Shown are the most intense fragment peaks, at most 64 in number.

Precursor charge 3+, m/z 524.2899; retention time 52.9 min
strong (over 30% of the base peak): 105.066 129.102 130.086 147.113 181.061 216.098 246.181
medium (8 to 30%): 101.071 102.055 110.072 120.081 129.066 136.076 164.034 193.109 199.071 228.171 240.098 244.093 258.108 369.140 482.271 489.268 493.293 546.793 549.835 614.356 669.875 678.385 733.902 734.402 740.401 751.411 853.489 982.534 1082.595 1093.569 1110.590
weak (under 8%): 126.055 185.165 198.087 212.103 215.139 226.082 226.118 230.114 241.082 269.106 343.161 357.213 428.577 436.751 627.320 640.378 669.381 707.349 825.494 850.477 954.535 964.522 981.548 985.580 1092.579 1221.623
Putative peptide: SQQEILRQVNEVK
Confidence in the match: 99%
Mods: none; Formula: C66H115N21O23; Theoretical neutral mass: 1569.8475 Da; Explained intensity: 52%; Cleavages seen: 8 of 12; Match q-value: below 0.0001; Precursor neutral mass: 1569.848 Da; Order not shown by the fragments: S1-Q2, R7-V9, N10-E11
Explained peaks: Imm-Q at 101.071, Imm-E at 102.055, y1-H2O at 129.102, y1-NH3 at 130.086, y1 at 147.113, b2-H2O at 198.087, b2-NH3 at 199.071, b2 at 216.098, y2-H2O at 228.171, y2 at 246.181, internal-VNE at 343.161, y3-H2O at 357.213, y7^2+ at 436.751, y4 at 489.268, y8^2+ at 493.293, y9^2+ at 549.835, y10^2+ at 614.356, y11-H2O^2+ at 669.381, y11-NH3^2+ at 669.875, y11^2+ at 678.385, y12-NH3^2+ at 733.902, y12-NH3^2+ isotope at 734.402, y8 at 985.580, b9 at 1082.595

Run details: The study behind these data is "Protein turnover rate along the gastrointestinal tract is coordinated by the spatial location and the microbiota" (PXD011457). Source organism: Mus musculus. Conditions of this sample: fraction: SAX fraction pH 11. The proteins underwent trypsin digestion. For these spectra the fragmentation method was HCD.